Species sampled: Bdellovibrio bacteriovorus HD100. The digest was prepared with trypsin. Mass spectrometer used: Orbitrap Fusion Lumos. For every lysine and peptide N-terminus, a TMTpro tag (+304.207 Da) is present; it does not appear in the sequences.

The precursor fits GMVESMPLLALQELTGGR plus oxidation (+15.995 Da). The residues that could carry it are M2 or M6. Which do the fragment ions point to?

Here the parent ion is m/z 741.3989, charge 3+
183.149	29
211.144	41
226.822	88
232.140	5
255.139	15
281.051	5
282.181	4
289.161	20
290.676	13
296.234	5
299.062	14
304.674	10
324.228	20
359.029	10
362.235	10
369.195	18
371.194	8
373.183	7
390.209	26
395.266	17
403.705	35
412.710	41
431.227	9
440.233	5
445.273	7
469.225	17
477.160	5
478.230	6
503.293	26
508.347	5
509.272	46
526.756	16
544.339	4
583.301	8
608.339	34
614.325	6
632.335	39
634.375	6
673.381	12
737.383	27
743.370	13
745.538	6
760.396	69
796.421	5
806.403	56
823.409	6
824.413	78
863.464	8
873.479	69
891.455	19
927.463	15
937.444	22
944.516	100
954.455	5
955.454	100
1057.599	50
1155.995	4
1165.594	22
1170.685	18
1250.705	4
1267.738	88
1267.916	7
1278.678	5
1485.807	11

Ion evidence (b(2) at 509.272, b(3) at 608.339 and b(5) at 824.413) fits M2, not M6. With the modification at M2, the peptide reads GM[Oxidation]VESMPLLALQELTGGR.

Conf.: 0.99
Ions assigned: internal-PL-28 at 183.149 | internal-PL at 211.144 | y(2) at 232.140 | y(3) at 289.161 | internal-PLL at 324.228 | b(1) at 362.235 | internal-LQE at 371.194 | y(4)-17 at 373.183 | y(4) at 390.209 | internal-PLLA at 395.266 | b(2)-64 at 445.273 | y(5) at 503.293 | internal-PLLAL at 508.347 | b(2) at 509.272 | b(3)-64 at 544.339 | b(3) at 608.339 | y(6)-18 at 614.325 | y(6) at 632.335 | y(12)^2 at 634.375 | b(4)-64 at 673.381 | b(4) at 737.383 | y(7)-17 at 743.370 | y(7) at 760.396 | a(5) at 796.421 | b(5)-18 at 806.403 | b(5) at 824.413 | y(8) at 873.479 | b(6)-64 at 891.455 | a(6) at 927.463 | b(6)-18 at 937.444 | y(9) at 944.516 | b(6) at 955.454 | y(10) at 1057.599 | b(8) at 1165.594 | y(11) at 1170.685 | y(12)-17 at 1250.705 | y(12) at 1267.738 | b(9) at 1278.678 | y(14) at 1485.807